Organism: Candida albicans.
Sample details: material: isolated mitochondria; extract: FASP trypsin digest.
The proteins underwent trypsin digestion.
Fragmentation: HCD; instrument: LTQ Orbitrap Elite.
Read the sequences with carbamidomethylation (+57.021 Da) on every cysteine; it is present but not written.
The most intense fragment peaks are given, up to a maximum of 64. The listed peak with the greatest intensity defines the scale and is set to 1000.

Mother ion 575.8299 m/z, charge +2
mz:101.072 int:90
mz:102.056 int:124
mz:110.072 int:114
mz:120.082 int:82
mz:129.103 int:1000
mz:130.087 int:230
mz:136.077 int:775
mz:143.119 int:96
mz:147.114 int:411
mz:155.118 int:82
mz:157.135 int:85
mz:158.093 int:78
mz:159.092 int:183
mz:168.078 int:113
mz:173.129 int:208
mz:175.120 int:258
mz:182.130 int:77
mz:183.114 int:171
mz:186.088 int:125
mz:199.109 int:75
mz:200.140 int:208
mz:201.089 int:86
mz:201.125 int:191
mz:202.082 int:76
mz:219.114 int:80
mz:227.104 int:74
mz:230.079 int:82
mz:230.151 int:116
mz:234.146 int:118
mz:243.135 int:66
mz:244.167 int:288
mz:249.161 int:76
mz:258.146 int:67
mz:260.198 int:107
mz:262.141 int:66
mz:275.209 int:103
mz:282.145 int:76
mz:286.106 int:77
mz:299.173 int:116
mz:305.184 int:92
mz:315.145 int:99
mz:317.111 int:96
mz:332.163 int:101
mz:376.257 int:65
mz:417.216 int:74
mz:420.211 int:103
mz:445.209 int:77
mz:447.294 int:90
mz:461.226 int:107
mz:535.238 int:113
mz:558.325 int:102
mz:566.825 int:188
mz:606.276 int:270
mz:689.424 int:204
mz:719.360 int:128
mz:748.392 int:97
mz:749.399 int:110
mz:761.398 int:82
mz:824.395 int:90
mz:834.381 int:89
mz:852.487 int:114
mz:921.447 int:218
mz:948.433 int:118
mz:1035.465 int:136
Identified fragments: 101.072 -> a(1), 102.056 -> imm E, 129.103 -> y(1)-H2O, 130.087 -> y(1)-NH3, 136.077 -> imm Y, 147.114 -> y(1), 158.093 -> a(2), 168.078 -> b(2)-H2O, 186.088 -> b(2), 275.209 -> y(2), 282.145 -> b(3)-NH3, 299.173 -> b(3), 376.257 -> y(3), 445.209 -> b(4)-NH3, 447.294 -> y(4), 558.325 -> y(5)-H2O, 566.825 -> p-H2O^2, 689.424 -> y(6), 852.487 -> y(7)
Interpretation: QGLYLEATKK, probability 99%
Mods: none
Formula: C52H87N13O16
Error: +5.1 ppm
Share of listed intensity explained: 43%
Taxon: Candida albicans
Residues whose order the peaks leave open: Q1-G2, L5-E6